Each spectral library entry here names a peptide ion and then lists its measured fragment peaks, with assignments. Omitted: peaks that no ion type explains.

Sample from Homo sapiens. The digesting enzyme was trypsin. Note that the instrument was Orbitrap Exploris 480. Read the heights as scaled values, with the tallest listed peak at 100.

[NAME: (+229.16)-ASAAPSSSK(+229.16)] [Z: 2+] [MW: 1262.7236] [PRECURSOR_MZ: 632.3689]
273.210	29 a1
301.204	34 b1
360.241	15 a2
370.229	4 b2-H2O
376.272	23 y1
388.235	49 b2
431.283	35 a3
441.262	7 b3-H2O
459.279	84 b3
463.310	16 y2
502.322	24 a4
530.318	71 b4
550.345	16 y3
637.379	14 y4
686.412	5 a6
714.409	8 b6
716.422	6 y5-H2O
734.435	100 y5
773.444	3 a7
783.430	4 b7-H2O
801.443	5 b7
805.475	24 y6
876.515	8 y7
888.468	4 b8
963.548	18 y8
Confidence: very high, 99%